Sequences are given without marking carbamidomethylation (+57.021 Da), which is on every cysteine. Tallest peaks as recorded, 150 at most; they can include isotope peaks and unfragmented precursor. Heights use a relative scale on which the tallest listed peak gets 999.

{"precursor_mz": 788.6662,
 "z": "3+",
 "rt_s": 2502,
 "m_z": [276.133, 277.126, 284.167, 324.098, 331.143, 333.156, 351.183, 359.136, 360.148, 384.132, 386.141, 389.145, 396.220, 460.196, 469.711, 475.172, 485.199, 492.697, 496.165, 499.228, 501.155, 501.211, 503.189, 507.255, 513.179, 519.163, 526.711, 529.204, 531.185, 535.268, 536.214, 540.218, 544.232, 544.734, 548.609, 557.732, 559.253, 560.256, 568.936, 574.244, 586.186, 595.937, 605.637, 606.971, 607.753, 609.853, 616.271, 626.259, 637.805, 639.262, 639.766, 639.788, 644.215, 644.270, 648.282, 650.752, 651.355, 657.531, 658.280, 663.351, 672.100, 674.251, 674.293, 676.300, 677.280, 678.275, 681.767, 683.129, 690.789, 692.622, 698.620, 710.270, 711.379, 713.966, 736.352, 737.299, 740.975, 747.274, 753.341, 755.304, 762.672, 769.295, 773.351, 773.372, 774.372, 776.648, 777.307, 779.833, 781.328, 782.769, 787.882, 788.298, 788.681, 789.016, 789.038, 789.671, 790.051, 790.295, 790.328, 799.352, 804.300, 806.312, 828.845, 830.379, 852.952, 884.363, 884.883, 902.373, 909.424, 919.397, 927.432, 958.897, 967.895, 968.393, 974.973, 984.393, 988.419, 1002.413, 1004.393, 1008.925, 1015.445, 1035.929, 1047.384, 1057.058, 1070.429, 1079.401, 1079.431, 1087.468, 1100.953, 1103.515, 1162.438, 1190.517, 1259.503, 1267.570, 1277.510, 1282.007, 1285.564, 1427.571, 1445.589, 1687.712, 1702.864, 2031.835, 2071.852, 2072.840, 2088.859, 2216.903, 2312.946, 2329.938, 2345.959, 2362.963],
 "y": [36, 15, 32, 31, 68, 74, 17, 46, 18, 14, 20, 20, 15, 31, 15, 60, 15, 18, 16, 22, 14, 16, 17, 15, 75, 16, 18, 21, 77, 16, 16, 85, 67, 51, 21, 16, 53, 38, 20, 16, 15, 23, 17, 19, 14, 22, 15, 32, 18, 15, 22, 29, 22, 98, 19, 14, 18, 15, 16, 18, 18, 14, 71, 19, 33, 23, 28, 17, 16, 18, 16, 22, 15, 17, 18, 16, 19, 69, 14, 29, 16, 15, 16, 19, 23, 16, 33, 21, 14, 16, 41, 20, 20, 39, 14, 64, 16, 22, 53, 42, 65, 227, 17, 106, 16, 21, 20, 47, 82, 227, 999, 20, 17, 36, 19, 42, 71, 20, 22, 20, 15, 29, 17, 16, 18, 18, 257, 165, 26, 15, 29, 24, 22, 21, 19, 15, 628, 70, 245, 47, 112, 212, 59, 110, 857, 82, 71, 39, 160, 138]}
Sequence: FQGPSCEICPTCPGVCTEHK (confidence 0.99)
Monoisotopic mass: 2362.9803 Da
Mass error: -1.5 ppm
Explained intensity: 63%
Bonds covered: 14 of 19
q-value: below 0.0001
Marked peaks: 284.17 [y2 +HK], 674.29 [y5 +CTE], 773.37 [y6 +V], 830.38 [y7 +G], 927.43 [y8 +P], 1087.47 [y9 +C], 544.23 [y9(2+)], 1285.56 [y11 +PT], 1445.59 [y12 +C], 779.83 [y13(2+) +I], 1687.71 [y14 +E], 967.90 [y16(2+) +SC], 2031.84 [y17 +P], 2088.86 [y18 +G], 2216.90 [y19 +Q], 276.13 [b2 +FQ], 333.16 [b3 +G], 677.28 [b6 +PSC], 806.31 [b7 +E], 919.40 [b8 +I], 1079.43 [b9 +C], 1277.51 [b11 +PT], 909.42 [y8-18], 1070.43 [y9-17], 1267.57 [y11-18], 1427.57 [y12-18], 958.90 [y16-18(2+)], 2071.85 [y18-17], 1035.93 [y18-18(2+)], 499.23 [b5-18], 902.37 [b8-17], 1259.50 [b11-18], 1100.95 [b19-17(2+)], 359.14 [internal CPT], 644.27 [internal PGVCTE], 747.27 [internal PSCEIC], 544.73 [y9(2+) 13C], 968.39 [y16(2+) 13C], 2072.84 [y18-17 13C]

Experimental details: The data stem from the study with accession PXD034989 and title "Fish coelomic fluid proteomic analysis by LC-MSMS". Proteolytic enzyme: trypsin. What were the spectra measured on? timsTOF Pro.